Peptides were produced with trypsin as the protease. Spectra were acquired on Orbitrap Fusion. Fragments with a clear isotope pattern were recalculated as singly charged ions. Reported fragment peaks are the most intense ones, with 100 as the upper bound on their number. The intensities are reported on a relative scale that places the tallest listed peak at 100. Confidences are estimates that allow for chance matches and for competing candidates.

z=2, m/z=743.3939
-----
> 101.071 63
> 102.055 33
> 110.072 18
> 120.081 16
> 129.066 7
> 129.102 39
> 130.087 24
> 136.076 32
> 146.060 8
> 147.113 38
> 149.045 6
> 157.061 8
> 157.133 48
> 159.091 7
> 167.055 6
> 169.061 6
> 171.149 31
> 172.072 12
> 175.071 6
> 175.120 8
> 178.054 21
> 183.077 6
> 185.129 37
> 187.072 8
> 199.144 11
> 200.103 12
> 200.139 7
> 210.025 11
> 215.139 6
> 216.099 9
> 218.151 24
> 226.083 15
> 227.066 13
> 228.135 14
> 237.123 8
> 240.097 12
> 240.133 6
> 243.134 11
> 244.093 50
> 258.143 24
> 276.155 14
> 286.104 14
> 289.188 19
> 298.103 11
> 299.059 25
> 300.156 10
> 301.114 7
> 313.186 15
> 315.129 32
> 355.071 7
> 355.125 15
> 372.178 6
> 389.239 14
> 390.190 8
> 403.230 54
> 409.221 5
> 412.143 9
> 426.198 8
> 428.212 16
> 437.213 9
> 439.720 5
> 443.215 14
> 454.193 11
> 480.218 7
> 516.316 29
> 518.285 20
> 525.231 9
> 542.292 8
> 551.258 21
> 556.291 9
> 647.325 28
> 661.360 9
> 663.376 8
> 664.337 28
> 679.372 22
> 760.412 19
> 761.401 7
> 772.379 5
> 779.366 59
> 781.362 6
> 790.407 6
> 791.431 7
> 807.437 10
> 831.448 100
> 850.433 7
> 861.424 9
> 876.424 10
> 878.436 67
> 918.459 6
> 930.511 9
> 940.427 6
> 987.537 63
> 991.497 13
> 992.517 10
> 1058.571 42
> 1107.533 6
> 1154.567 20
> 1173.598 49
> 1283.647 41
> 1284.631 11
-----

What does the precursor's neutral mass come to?
Applying (m/z − 1.00728) × 2 yields 1484.773 Da.

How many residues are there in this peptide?
The peptide is 14 residues long.

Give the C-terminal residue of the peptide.
Residue: lysine (K).

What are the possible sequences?
1) LAQDAGVALEEIEK | 99%

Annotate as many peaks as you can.
831.448 y7, 101.071 imm(Q), 987.537 y9, 244.093 internal DAG, 1173.598 y11, 157.133 a2, 1058.571 y10, 1283.647 y12-H2O, 129.102 y1-H2O, 147.113 y1, 185.129 b2, 102.055 imm(E), 315.129 internal AQD, 647.325 y5, 130.087 y1-NH3, 258.143 y2-H2O, 518.285 y4, 760.412 y6, 428.212 b4, 313.186 b3, 389.239 y3, 443.215 internal ALEE, 276.155 y2, 228.135 internal AGV, 1284.631 y12-NH3, 930.511 y8, 372.178 internal LEE

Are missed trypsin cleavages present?
No.

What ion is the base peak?
m/z 831.448 represents y7, namely the last 7 residues (ALEEIEK), charge 1+.